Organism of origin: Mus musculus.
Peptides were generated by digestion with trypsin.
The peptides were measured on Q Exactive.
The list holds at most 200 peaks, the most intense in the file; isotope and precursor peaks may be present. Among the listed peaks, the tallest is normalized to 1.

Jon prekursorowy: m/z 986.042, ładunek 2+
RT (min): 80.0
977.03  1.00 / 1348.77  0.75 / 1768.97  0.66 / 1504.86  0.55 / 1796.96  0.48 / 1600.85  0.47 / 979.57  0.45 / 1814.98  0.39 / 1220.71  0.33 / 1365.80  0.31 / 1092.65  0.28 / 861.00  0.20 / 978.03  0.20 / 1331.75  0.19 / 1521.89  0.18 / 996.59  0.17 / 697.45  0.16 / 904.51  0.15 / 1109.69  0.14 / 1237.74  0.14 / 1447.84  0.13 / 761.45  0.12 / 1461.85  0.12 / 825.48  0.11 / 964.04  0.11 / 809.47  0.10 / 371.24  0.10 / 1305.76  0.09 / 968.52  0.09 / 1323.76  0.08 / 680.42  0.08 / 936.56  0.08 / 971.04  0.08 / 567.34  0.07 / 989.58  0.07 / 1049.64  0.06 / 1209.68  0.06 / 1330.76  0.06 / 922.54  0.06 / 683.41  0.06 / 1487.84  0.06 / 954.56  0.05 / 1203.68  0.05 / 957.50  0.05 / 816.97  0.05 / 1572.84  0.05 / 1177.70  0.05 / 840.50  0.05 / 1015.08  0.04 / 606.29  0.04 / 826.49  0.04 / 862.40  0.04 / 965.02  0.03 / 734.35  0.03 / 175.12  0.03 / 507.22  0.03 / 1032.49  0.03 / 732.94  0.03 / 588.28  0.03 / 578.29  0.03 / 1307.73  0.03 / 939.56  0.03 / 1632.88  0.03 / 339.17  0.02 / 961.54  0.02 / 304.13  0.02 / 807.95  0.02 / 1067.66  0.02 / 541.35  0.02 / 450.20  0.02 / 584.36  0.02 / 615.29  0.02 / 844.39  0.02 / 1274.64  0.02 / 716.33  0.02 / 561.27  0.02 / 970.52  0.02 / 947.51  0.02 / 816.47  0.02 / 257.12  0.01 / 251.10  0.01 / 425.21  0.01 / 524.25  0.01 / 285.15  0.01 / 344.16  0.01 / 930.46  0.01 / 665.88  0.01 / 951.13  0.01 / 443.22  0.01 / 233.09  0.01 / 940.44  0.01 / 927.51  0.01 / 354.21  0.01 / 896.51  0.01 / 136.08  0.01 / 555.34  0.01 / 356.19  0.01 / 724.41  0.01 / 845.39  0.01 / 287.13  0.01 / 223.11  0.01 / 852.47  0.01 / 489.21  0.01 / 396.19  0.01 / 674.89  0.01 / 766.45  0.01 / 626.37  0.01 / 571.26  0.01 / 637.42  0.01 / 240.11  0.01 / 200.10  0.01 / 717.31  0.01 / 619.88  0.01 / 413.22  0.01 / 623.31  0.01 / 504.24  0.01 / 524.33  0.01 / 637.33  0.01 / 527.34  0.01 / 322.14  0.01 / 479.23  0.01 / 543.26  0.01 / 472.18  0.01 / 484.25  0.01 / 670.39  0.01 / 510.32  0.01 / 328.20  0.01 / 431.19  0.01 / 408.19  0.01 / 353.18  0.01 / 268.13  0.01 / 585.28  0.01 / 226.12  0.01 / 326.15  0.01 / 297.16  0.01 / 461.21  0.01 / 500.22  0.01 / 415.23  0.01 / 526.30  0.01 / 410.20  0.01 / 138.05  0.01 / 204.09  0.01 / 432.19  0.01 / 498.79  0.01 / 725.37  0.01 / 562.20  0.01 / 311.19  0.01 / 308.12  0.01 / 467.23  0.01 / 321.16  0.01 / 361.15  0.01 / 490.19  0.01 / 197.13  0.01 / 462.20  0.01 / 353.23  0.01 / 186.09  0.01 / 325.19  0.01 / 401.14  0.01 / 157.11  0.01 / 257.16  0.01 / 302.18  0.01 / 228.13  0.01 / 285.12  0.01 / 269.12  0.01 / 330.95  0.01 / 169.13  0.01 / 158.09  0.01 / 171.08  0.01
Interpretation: YSAQGVQQLGLELGRPVR, probability 99%
Chemical formula: C86H143N27O26 | Theoretical neutral mass: 1970.0698 Da | Intensity explained: 75% | Bonds covered: 15 of 17 | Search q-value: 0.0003 | Source protein: Collagen alpha-2(XI) chain (Col11a2, Q64739) | Protein positions: 104-121 | Protein's organism: Mus musculus | Peptide ends: one end was not made by the enzyme | Stretches of unproven order: L11-E12, P16-V17
Fragment ions: 175.12 -> y1 | 371.24 -> y3 | 527.34 -> y4 | 584.36 -> y5 | 697.45 -> y6 | 939.56 -> y8 | 996.59 -> y9 | 498.79 -> y9^2+ | 1109.69 -> y10 | 555.34 -> y10^2+ | 1237.74 -> y11 | 1365.80 -> y12 | 683.41 -> y12^2+ | 732.94 -> y13^2+ | 1521.89 -> y14 | 761.45 -> y14^2+ | 825.48 -> y15^2+ | 861.00 -> y16^2+ | 904.51 -> y17^2+ | 251.10 -> b2 | 322.14 -> b3 | 450.20 -> b4 | 507.22 -> b5 | 606.29 -> b6 | 734.35 -> b7 | 862.40 -> b8 | 1274.64 -> b12 | 1600.85 -> b15 | 1796.96 -> b17 | 157.11 -> y1-18 | 158.09 -> y1-17 | 257.16 -> y2-17 | 353.23 -> y3-18 | 354.21 -> y3-17 | 510.32 -> y4-17 | 567.34 -> y5-17 | 680.42 -> y6-17 | 809.47 -> y7-17 | 922.54 -> y8-17 | 979.57 -> y9-17 | 1092.65 -> y10-17 | 1220.71 -> y11-17 | 1348.77 -> y12-17 | 674.89 -> y12-17^2+ | 1447.84 -> y13-17 | 1504.86 -> y14-17 | 816.47 -> y15-18^2+ | 816.97 -> y15-17^2+ | 852.47 -> y16-17^2+ | 233.09 -> b2-18 | 304.13 -> b3-18 | 432.19 -> b4-18 | 489.21 -> b5-18 | 490.19 -> b5-17 | 588.28 -> b6-18 | 716.33 -> b7-18 | 717.31 -> b7-17 | 844.39 -> b8-18 | 223.11 -> a2 | 479.23 -> a5 | 578.29 -> a6 | 1572.84 -> a15 | 1768.97 -> a17 | 977.03 -> precursor-18^2+ | 169.13 -> int PV-28 | 186.09 -> int QG | 197.13 -> int PV | 200.10 -> int AQ | 228.13 -> int VQ | 257.12 -> int QQ | 285.15 -> int QGV | 287.13 -> int SAQ | 344.16 -> int SAQG | 356.19 -> int VQQ | 413.22 -> int QGVQ | 136.08 -> immonium Y | 845.39 -> b8-18 isotope